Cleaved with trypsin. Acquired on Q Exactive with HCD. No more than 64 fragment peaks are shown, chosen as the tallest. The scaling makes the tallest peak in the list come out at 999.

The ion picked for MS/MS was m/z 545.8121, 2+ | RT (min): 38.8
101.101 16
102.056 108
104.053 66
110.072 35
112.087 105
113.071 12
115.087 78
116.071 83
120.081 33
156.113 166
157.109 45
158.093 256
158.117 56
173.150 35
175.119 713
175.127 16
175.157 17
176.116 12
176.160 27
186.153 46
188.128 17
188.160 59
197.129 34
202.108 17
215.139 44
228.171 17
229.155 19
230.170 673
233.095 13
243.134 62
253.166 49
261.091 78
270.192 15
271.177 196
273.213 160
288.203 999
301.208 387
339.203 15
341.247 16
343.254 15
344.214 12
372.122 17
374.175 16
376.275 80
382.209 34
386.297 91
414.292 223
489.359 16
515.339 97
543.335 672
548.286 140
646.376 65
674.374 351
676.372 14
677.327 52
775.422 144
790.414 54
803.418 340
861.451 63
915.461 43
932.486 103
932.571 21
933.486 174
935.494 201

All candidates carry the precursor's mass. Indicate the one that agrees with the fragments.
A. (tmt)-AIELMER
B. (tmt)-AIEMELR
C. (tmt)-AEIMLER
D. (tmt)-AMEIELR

Answer: B ((tmt)-AIEMELR).

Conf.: 99%
Ions assigned: 175.119 -> y1 | 288.203 -> y2 | 548.286 -> y4 | 677.327 -> y5 | 790.414 -> y6 | 301.208 -> b1 | 414.292 -> b2 | 543.335 -> b3 | 674.374 -> b4 | 803.418 -> b5 | 157.109 -> y1-H2O | 158.093 -> y1-NH3 | 270.192 -> y2-H2O | 271.177 -> y2-NH3 | 273.213 -> a1 | 386.297 -> a2 | 515.339 -> a3 | 646.376 -> a4 | 775.422 -> a5 | 215.139 -> internal IE-CO | 233.095 -> internal EM-CO | 243.134 -> internal IE | 261.091 -> internal EM | 374.175 -> internal IEM | 102.056 -> Imm-E | 104.053 -> Imm-M | 112.087 -> Imm-R-NH3 | 230.170 -> cleaved tag